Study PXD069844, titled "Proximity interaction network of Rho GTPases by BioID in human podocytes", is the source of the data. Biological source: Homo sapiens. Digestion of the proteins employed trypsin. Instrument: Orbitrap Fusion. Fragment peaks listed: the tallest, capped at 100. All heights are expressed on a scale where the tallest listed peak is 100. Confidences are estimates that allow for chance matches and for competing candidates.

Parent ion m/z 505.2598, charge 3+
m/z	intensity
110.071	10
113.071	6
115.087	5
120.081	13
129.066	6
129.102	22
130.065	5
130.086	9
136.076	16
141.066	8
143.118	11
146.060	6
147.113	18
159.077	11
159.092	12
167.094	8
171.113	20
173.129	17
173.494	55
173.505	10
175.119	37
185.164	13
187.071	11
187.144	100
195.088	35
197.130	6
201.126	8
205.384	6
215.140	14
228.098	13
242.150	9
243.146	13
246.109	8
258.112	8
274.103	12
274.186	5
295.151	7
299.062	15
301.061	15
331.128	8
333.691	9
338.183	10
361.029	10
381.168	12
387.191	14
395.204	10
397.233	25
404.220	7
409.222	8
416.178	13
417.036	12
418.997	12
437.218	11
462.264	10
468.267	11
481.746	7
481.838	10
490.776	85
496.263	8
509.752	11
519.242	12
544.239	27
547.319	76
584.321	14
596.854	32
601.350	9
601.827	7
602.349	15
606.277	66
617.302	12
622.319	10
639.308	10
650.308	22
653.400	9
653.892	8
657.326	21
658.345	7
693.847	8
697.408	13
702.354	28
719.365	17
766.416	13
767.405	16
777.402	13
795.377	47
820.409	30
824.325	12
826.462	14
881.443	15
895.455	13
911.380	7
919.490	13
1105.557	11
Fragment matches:
* 147.11 = y(1)
* 404.22 = y(3)
* 519.24 = y(4)
* 606.28 = y(5)
* 719.37 = y(6)
* 820.41 = y(7)
* 919.49 = y(8)
* 1105.56 = y(9)
* 215.14 = b(2)
* 409.22 = b(4)
* 129.10 = y(1)-18
* 130.09 = y(1)-17
* 387.19 = y(3)-17
* 197.13 = b(2)-18
* 777.40 = b(7)-18
* 187.14 = a(2)
* 331.13 = SDQ internal
* 381.17 = GHW internal
* 110.07 = Imm-H
* 159.09 = Imm-W
Top candidate: TLGHWVTISDQEK
Confidence in the match: 0.99
Modifications: none
Formula: C67H104N18O22
Precursor mass error: +0.2 ppm
Matched intensity: 26%
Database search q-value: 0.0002
Protein: Synaptojanin-2 (SYNJ2, O15056)
Position in protein: 1471-1483
Residues whose order the peaks leave open: T1-L2, G3-H4, Q11-E12